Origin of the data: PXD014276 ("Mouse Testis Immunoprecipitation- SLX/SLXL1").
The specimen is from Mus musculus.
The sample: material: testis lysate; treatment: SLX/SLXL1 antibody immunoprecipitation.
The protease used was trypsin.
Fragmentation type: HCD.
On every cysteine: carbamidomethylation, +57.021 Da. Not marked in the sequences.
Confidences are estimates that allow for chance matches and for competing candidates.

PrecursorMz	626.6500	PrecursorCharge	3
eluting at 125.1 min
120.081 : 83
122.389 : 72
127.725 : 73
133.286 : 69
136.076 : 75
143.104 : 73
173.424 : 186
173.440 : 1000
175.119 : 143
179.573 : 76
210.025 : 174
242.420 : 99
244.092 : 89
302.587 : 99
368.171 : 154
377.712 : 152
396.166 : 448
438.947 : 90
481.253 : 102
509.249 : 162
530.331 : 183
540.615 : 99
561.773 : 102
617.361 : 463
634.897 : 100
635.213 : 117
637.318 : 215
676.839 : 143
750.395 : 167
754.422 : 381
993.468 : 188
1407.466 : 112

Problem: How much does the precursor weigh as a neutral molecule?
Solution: A neutral mass of 1876.928 Da follows from (m/z − 1.00728) × 3.

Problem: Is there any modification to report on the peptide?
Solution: Yes (cyclisation to pyroglutamate on the N-terminus).

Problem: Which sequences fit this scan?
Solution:
- (-17.03)-QFHIQLNEMHSLLER (firm, 99%)

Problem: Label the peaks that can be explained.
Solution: 120.081 [F immonium], 175.119 [y1], 244.092 [internal NE], 368.171 [a3], 377.712 [y6(2+)], 396.166 [b3], 481.253 [a4], 509.249 [b4], 530.331 [y4], 540.615 [y13(3+)], 617.361 [y5], 637.318 [b5], 676.839 [y11-NH3(2+)], 750.395 [b6], 754.422 [y6], 993.468 [b8]